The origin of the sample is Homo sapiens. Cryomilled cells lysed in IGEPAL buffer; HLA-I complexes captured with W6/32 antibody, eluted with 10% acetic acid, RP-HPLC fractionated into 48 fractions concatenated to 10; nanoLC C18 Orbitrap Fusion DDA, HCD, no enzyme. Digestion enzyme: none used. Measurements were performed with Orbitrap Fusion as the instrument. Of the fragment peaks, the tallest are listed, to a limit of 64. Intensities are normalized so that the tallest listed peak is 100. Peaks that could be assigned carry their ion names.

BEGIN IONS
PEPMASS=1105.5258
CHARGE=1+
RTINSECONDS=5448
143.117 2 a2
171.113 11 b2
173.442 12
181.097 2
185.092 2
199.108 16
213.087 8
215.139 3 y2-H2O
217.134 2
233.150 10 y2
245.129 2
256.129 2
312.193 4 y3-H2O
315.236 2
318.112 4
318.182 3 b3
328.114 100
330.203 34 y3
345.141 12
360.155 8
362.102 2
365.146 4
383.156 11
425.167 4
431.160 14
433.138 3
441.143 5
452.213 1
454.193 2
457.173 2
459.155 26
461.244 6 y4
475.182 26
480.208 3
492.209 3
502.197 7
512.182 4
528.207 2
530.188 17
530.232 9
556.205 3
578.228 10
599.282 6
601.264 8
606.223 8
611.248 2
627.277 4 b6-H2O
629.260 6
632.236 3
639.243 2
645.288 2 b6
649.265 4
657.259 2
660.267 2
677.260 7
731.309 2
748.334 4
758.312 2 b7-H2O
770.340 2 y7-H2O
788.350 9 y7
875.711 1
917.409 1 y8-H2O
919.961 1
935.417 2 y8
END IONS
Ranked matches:
#1 AVFPDDMPTL, probability 99%
PTMs: none; Calculated mass: 1104.5161 Da; Measured neutral mass: 1104.519 Da; Order taken from the database: A1-V2, P4-D6, T9-L10